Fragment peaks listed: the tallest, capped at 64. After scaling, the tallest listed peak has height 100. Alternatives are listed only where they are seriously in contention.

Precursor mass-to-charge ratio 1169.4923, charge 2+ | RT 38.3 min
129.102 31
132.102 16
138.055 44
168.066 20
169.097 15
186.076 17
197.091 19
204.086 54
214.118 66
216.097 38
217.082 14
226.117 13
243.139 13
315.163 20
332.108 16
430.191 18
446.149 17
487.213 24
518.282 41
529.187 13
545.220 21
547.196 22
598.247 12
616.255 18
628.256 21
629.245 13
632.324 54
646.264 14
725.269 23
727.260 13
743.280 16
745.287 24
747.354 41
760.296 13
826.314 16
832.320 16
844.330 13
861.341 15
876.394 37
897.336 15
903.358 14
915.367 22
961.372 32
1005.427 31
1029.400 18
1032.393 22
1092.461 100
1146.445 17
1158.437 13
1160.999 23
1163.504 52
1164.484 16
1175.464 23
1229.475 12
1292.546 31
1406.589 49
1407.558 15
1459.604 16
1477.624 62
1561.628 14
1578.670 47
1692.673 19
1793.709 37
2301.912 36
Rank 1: VNTDDTNTANEASEEDNKEEL
P(correct): 0.99
Calculated monoisotopic mass: 2336.9728 Da | Intensity explained: 62% | Protein: Mucin-like protein 2 (Mucl2, P02815) | Residues: 66-86 | Measured neutral mass: 2336.970 Da | Stretches of unproven order: V1-N2, K18-E20
Identified fragments: 132.102 = y1, 518.282 = y4, 632.324 = y5, 747.354 = y6, 876.394 = y7, 1005.427 = y8, 1092.461 = y9, 1163.504 = y10, 1292.546 = y11, 1406.589 = y12, 1477.624 = y13, 1578.670 = y14, 214.118 = b2, 315.163 = b3, 430.191 = b4, 545.220 = b5, 646.264 = b6, 760.296 = b7, 1175.464 = b11, 1459.604 = y13-H2O, 1561.628 = y14-NH3, 197.091 = b2-NH3, 628.256 = b6-H2O, 629.245 = b6-NH3, 743.280 = b7-NH3, 844.330 = b8-NH3, 915.367 = b9-NH3, 1029.400 = b10-NH3, 1158.437 = b11-NH3, 1229.475 = b12-NH3, 216.097 = internal-NT, 217.082 = internal-TD, 332.108 = internal-TDD, 446.149 = internal-NTDD, 487.213 = internal-EDNK

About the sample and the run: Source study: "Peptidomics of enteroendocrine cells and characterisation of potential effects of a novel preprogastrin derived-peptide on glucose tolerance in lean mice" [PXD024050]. Sample organism: Mus musculus. No protease digestion was performed before the peptides were measured. Data acquired on Q Exactive.